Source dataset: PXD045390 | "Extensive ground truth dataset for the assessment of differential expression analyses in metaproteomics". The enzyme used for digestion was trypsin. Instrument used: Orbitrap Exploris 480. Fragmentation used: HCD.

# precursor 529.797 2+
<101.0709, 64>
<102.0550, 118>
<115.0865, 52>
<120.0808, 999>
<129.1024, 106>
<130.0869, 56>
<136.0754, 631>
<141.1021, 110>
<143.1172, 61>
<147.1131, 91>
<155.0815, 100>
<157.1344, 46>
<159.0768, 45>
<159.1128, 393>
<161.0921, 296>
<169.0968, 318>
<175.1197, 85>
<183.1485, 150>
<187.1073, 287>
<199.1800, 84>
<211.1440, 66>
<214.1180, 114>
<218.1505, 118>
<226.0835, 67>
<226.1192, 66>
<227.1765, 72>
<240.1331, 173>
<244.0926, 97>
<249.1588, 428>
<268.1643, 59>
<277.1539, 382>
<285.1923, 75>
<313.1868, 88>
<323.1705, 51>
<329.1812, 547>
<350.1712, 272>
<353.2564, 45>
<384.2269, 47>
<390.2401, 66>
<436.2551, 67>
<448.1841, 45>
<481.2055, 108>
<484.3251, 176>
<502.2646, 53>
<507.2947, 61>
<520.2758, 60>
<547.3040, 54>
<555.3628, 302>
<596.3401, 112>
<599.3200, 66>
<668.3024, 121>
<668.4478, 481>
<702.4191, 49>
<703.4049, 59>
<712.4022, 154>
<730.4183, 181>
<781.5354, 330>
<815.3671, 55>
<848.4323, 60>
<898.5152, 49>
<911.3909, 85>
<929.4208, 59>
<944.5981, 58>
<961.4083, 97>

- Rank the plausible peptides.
  SVYIGPLPAAA
P(correct): 0.99

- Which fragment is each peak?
  161.0921 is y2, 329.1812 is y4, 596.3401 is y7, 187.1073 is b2, 350.1712 is b3, 520.2758 is b5, 730.4183 is b7, 214.1180 is y3-H2O, 169.0968 is b2-H2O, 502.2646 is b5-H2O, 599.3200 is b6-H2O, 712.4022 is b7-H2O, 159.1128 is a2, 702.4191 is a7, 240.1331 is int. PAA, 268.1643 is int. IGP, 136.0754 is imm. Y

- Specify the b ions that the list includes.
  b2, b3, b5 and b7.

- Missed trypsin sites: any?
  None.